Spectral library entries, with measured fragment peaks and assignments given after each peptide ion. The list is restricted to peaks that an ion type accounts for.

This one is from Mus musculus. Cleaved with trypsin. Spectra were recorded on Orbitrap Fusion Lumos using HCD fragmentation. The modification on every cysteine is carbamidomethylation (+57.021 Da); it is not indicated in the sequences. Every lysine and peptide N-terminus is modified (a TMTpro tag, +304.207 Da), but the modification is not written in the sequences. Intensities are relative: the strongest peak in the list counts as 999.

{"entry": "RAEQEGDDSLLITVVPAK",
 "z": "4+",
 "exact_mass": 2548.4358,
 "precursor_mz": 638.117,
 "MZ": [1518.777, 1405.693, 1292.608, 1205.576, 907.487, 866.956, 857.951, 817.547, 816.433, 759.890, 751.384, 750.885, 718.479, 703.348, 694.344, 646.806, 619.410, 603.290, 601.399, 545.776, 522.358, 459.753, 451.320, 359.743, 310.210, 305.215, 227.176, 215.139, 201.123, 199.181, 197.128, 173.128, 169.097, 141.102],
 "int": [16, 32, 19, 15, 10, 61, 368, 10, 104, 784, 15, 13, 107, 999, 125, 371, 917, 151, 14, 60, 172, 17, 228, 31, 305, 22, 12, 22, 32, 24, 81, 22, 18, 29],
 "ann": ["b11", "b10", "b9", "b8", "b14-H2O++", "b13++", "b13-H2O++", "y5", "b12++", "b11++", "b11-NH3++", "b11-H2O++", "y4", "b10++", "b10-H2O++", "b9++", "y3", "b8++", "y3-H2O", "b7++", "y2", "b5++", "y1", "y4++", "y3++", "tag ion", "LL internal", "IT internal", "SL internal", "LL-CO internal", "VP internal", "SL-CO internal", "PA internal", "PA-CO internal"]}
Chance of being right: 99%

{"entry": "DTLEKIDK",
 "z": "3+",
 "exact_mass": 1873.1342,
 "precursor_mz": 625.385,
 "MZ": [763.417, 727.958, 712.418, 679.432, 654.903, 634.373, 598.363, 566.348, 556.371, 521.288, 451.320, 420.241, 305.215],
 "int": [255, 366, 680, 300, 135, 160, 208, 409, 185, 147, 999, 574, 416],
 "ann": ["b4", "y7++", "b7++", "y3", "b6++", "b3", "b5++", "y2", "y4++", "b2", "y1", "b1", "tag ion"]}
Chance of being right: 99%

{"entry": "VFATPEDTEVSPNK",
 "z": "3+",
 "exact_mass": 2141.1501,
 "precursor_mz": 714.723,
 "MZ": [1294.651, 1064.562, 949.533, 848.518, 749.449, 723.437, 705.427, 695.442, 662.417, 622.389, 572.220, 565.364, 551.352, 548.337, 451.321, 443.178, 404.283, 376.289, 375.228, 342.130, 331.712, 323.199, 305.215, 231.098, 227.103, 217.082, 213.087, 212.103, 199.108, 199.071, 185.092, 157.097, 102.055],
 "int": [59, 95, 91, 88, 383, 999, 139, 53, 655, 330, 64, 256, 156, 43, 273, 100, 229, 55, 86, 287, 285, 44, 102, 50, 109, 27, 32, 35, 50, 32, 40, 31, 44],
 "ann": ["b9", "b7", "b6", "y5", "y4", "b4", "b4-H2O", "a4", "y3", "b3", "PEDTE internal", "y2", "b2", "y2-NH3", "y1", "TPED internal", "b1", "a1", "y4++", "PED internal", "y3++", "y3-NH3++", "tag ion", "TE internal", "PE internal", "DT internal", "TE-H2O internal", "PN internal", "TP internal", "DT-H2O internal", "SP internal", "SP-CO internal", "immonium E"]}
Chance of being right: 99%

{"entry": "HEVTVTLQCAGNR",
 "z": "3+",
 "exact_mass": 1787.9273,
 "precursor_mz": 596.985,
 "MZ": [1119.558, 1018.511, 953.538, 919.443, 902.417, 870.502, 852.491, 818.395, 771.433, 753.422, 705.311, 688.284, 670.385, 642.391, 577.252, 571.317, 560.225, 543.322, 486.278, 477.273, 442.274, 435.754, 426.749, 417.221, 414.279, 386.220, 377.215, 346.184, 335.696, 329.158, 305.215, 289.097, 286.162, 272.138, 242.150, 221.640, 215.139, 201.124, 187.144, 183.113, 175.119, 173.129, 102.055, 101.071],
 "int": [186, 154, 54, 562, 61, 38, 31, 326, 110, 114, 434, 153, 230, 45, 364, 469, 52, 48, 49, 295, 540, 45, 72, 169, 99, 332, 999, 111, 390, 28, 41, 44, 786, 29, 35, 257, 36, 92, 105, 54, 117, 109, 111, 29],
 "ann": ["y10", "y9", "b6-H2O", "y8", "y8-NH3", "b5", "b5-H2O", "y7", "b4", "b4-H2O", "y6", "y6-NH3", "b3", "a3", "y5", "b2", "y5-NH3", "a2", "b6++", "b6-H2O++", "b1", "b5++", "b5-H2O++", "y4", "a1", "b4++", "b4-H2O++", "y3", "b3++", "y3-NH3", "tag ion", "QC internal", "b2++", "y2-NH3", "LQ internal", "b1++", "TL internal", "VT internal", "TL-CO internal", "VT-H2O internal", "y1", "VT-CO internal", "immonium E", "immonium Q"]}
Chance of being right: 99%